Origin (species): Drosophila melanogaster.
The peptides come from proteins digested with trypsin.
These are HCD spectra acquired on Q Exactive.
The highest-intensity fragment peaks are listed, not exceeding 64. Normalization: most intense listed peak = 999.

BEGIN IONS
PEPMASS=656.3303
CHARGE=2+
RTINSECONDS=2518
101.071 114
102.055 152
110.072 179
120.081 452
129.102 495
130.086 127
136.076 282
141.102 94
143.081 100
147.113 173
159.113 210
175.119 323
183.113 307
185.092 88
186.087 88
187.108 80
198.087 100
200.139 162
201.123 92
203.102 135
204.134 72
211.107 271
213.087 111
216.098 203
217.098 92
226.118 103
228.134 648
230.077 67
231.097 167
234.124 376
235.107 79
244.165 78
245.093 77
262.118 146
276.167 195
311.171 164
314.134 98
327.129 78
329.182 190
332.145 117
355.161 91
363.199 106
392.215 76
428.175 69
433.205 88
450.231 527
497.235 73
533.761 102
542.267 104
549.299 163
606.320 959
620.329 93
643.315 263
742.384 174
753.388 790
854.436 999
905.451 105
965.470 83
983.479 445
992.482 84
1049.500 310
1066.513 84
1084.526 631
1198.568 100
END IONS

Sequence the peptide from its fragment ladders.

The precursor ion at m/z 656.3303 carries charge 2+, so its neutral mass is 1310.646 Da.

For the y series, read from the C-terminus and start from water plus a proton (19.018):
y1 175.119: +156.101 = R
y2 276.167: +101.048 = T
y3 363.199: +87.032 = S
y4 450.231: +87.032 = S
y5 549.299: +99.068 = V
y6 606.320: +57.021 = G
y7 753.388: +147.068 = F
y8 854.436: +101.048 = T
y9 983.479: +129.043 = E
y10 1084.526: +101.047 = T
y11 1198.568: +114.042 = N
From the end of the y ladder to the whole peptide (MH+): 113.09 = L/I

Start at 1.007 (a proton) and follow the b series from the N-terminus:
b2 228.134: +227.127 = a mass that would fit A + R, or L/I + N, or Q + V
b3 329.182: +101.048 = T

The match is the peptide LNTETFGVSSTR. Its calculated mass is 1310.647 Da. The steps do not tell L from I, so the letters chosen there are not shown by the ladders.

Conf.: near certain
Interpreted peaks: 102.055 imm. E, 120.081 imm. F, 159.113 int VS-CO, 175.119 y1+, 187.108 int VS, 198.087 int NT-H2O, 200.139 a2+, 203.102 int TE-CO, 211.107 b2-NH3+, 213.087 int TE-H2O, 216.098 int NT, 228.134 b2+, 231.097 int TE, 276.167 y2+, 311.171 b3-H2O+, 314.134 int TET-H2O, 329.182 b3+, 332.145 int TET, 363.199 y3+, 433.205 y4-NH3+, 450.231 y4+, 533.761 y10-H2O++, 549.299 y5+, 606.320 y6+, 753.388 y7+, 854.436 y8+, 965.470 y9-H2O+, 983.479 y9+, 1066.513 y10-H2O+, 1084.526 y10+, 1198.568 y11+